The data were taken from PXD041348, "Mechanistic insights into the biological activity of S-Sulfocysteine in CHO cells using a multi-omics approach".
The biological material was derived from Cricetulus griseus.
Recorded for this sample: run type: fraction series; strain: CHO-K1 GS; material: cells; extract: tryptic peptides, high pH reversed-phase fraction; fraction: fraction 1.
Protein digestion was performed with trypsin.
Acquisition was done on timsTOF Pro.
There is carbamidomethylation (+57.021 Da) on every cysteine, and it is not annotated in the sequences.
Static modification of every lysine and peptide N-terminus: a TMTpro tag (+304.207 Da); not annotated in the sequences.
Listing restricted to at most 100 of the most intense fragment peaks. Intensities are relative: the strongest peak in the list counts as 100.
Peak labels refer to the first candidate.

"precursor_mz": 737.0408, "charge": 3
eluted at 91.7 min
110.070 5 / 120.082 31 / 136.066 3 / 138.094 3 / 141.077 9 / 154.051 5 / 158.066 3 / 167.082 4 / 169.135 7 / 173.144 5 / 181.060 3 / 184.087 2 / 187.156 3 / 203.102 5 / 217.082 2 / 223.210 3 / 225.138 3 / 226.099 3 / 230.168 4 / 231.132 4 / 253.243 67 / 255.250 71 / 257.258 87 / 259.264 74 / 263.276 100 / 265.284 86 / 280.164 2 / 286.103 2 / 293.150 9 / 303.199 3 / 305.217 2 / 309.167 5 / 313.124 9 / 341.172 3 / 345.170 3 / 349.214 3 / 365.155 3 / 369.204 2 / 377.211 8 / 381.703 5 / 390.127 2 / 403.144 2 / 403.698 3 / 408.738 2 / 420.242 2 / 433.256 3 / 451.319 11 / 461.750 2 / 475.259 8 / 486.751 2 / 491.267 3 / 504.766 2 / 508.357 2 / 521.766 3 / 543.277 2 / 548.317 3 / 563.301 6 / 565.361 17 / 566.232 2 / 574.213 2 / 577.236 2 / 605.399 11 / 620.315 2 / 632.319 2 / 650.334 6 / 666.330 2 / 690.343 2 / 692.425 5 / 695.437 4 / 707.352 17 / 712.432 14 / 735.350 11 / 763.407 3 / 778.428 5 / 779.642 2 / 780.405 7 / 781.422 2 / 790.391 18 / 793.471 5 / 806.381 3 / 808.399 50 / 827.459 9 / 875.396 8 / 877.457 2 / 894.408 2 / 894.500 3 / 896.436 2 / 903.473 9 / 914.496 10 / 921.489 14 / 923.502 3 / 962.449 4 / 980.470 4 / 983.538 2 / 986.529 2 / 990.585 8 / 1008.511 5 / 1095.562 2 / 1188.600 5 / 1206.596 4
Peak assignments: 451.319 = y1 +K | 565.361 = y2 +N | 712.432 = y3 +F | 827.459 = y4 +D | 914.496 = y5 +S | 780.405 = y12²⁺ | 563.301 = b2 +EE | 650.334 = b3 +S | 707.352 = b4 +G | 808.399 = b5 +T | 921.489 = b6 +L | 1008.511 = b7 +S | 1095.562 = b8 +S | 632.319 = b3-H2O | 790.391 = b5-H2O | 903.473 = b6-H2O | 1206.596 = b9-H2O | 403.144 = internal EASD | 120.082 = F immonium | 305.217 = whole tag
Proposed peptide: EESGTLSSEASDFNK (prob. 99%)
Modified residues: only the fixed ones
Molecular formula: C81[13C]14H151N19[15N]4O36
Intensity explained: 24%
Bonds covered: 12 of 14
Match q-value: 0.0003
Measured neutral mass: 2208.101 Da